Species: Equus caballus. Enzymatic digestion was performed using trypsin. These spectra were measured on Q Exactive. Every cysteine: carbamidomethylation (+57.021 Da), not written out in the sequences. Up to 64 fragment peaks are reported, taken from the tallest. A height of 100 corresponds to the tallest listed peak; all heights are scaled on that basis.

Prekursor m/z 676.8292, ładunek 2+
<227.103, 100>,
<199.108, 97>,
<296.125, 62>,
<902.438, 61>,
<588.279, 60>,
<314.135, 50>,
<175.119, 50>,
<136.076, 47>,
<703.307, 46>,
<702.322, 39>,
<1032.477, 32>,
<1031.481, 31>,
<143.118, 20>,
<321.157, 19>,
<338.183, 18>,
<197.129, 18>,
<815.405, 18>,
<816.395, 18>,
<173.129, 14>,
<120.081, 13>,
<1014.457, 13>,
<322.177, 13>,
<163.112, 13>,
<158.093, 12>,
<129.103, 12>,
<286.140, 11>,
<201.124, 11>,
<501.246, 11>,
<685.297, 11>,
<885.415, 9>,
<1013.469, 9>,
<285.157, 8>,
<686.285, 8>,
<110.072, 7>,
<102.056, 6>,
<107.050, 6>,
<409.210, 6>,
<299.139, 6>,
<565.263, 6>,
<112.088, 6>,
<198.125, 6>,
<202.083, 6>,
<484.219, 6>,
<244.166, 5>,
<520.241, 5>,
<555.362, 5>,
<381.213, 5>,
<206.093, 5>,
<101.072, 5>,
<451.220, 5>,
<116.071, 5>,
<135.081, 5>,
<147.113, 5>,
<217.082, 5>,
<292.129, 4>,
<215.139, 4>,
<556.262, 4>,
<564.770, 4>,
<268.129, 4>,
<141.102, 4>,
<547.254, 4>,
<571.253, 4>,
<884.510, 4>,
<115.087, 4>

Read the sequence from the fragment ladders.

In neutral form, the 2+ precursor at m/z 676.8292 has a mass of 1351.644 Da.

y ladder, starting at 19.018 for water plus a proton, read from the C-terminus:
y1 175.119: +156.101 = R
y2 338.183: +163.064 = Y
y3 501.246: +163.063 = Y
y4 588.279: +87.033 = S
y5 702.322: +114.043 = N
y6 815.405: +113.083 = L/I
y7 902.438: +87.033 = S
y8 1031.481: +129.043 = E
Subtract the last y ion from the whole peptide (MH+): 321.17 = unidentified residues

b series, reading in from the N-terminus, initial value a proton (1.007):
b? 322.177: +321.170 = unidentified residues
b? 451.220: +129.043 = E

Reading, N- to C-terminus: {321.170}ESLNSYYR (unresolved stretches are given as masses). L is written for L/I.

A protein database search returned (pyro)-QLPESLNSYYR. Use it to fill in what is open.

321.170: (pyro)-QLP, 321.169 by calculation
Peptide mass: 1351.641 Da (calculated).

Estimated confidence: near certain, 99%
Peak annotations:
m/z 175.119: y1
m/z 338.183: y2
m/z 501.246: y3
m/z 588.279: y4
m/z 702.322: y5
m/z 815.405: y6
m/z 902.438: y7
m/z 1031.481: y8
m/z 564.770: y9++
m/z 322.177: b3
m/z 451.220: b4
m/z 158.093: y1-NH3
m/z 321.157: y2-NH3
m/z 484.219: y3-NH3
m/z 571.253: y4-NH3
m/z 685.297: y5-NH3
m/z 885.415: y7-NH3
m/z 1013.469: y8-H2O
m/z 1014.457: y8-NH3
m/z 556.262: y9-NH3++
m/z 520.241: b5-H2O
m/z 197.129: a2
m/z 173.129: int(SL-CO)
m/z 199.108: int(PE-CO)
m/z 201.124: int(SL)
m/z 202.083: int(NS)
m/z 217.082: int(ES)
m/z 227.103: int(PE)
m/z 296.125: int(PES-H2O)
m/z 314.135: int(PES)
m/z 101.072: Imm-Q
m/z 102.056: Imm-E
m/z 112.088: Imm-R-NH3
m/z 136.076: Imm-Y
m/z 1032.477: y8 isotope